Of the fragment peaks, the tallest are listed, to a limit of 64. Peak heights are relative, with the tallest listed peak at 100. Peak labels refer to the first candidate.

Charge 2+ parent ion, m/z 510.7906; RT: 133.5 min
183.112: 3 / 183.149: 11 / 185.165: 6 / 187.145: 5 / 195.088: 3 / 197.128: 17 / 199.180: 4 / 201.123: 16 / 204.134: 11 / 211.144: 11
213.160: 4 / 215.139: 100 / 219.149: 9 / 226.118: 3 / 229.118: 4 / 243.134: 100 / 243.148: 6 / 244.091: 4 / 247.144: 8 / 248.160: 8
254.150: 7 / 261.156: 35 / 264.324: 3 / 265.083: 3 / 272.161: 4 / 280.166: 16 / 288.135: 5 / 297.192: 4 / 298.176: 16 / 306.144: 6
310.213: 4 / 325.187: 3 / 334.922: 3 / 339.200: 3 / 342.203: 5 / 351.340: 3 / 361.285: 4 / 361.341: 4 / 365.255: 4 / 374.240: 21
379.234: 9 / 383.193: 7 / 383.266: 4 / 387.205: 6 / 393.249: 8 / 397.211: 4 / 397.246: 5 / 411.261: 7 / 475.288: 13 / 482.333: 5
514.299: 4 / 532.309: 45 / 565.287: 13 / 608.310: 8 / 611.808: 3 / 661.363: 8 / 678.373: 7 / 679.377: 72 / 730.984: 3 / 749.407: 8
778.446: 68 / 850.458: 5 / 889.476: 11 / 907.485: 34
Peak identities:
201.12,internal EV-CO
204.13,y2
215.14,a2
219.15,internal VF-CO
229.12,internal EV
243.13,b2
247.14,internal VF
254.15,internal GTL-H2O
261.16,y3
272.16,internal GTL
288.14,internal FGT-H2O
306.14,internal FGT
342.20,b3
374.24,y4
475.29,y5
514.30,y6-H2O
532.31,y6
661.36,y7-H2O
679.38,y7
778.45,y8
889.48,y9-H2O
907.49,y9
Assignment: LEVFGTLGGK
Est. probability: 99%
Next best: n/a
PTMs: none
Theoretical neutral mass: 1019.5651 Da
Matched intensity: 70%
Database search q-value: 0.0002
Source protein: Porin domain-containing protein (CT0893, Q8KE01)
Location: 256-265

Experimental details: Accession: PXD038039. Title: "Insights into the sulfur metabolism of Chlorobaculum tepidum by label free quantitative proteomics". Taxon: Chlorobaculum tepidum TLS. Enzyme: trypsin. Note that fragmentation was by HCD.